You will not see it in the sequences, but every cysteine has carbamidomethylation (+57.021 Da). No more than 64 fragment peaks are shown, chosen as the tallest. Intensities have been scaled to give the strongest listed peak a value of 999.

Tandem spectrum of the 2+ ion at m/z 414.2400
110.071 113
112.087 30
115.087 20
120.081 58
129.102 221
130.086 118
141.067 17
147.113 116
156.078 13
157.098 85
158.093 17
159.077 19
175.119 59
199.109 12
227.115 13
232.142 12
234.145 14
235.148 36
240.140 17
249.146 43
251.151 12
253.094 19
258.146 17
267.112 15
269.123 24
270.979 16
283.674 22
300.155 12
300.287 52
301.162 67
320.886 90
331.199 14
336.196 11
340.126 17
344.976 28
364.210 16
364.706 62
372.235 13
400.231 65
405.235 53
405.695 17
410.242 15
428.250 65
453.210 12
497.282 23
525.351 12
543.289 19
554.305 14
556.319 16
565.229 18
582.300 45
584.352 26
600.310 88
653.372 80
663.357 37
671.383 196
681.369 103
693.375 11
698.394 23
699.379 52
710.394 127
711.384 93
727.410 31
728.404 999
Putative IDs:
  VGSRPPSK: secure
Calculated mass: 826.4661 Da
Share of listed intensity explained: 72%
Bond coverage: 7 of 7
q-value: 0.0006
Measured neutral mass: 826.465 Da
Cleavage: one end was not made by the enzyme
Explained peaks: y7 = 728.40, a2 = 129.10, y6 = 671.38, y7-H2O = 710.39, y1-NH3 = 130.09, y1 = 147.11, b7 = 681.37, y7-NH3 = 711.38, b2 = 157.10, y6-H2O = 653.37, internal GSR = 301.16, b4 = 400.23, y4 = 428.25, y7²⁺ = 364.71, parent-H2O²⁺ = 405.24, b5²⁺ = 249.15, b7-H2O = 663.36, Imm-R-NH3 = 112.09, y5 = 584.35, b5 = 497.28, y5-H2O²⁺ = 283.67, b5-H2O²⁺ = 240.14, y4-H2O = 410.24, y3 = 331.20, y2 = 234.15, a4 = 372.24, y6²⁺ = 336.20

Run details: For digestion, trypsin was used. Run on Orbitrap Exploris 480, fragmented with HCD.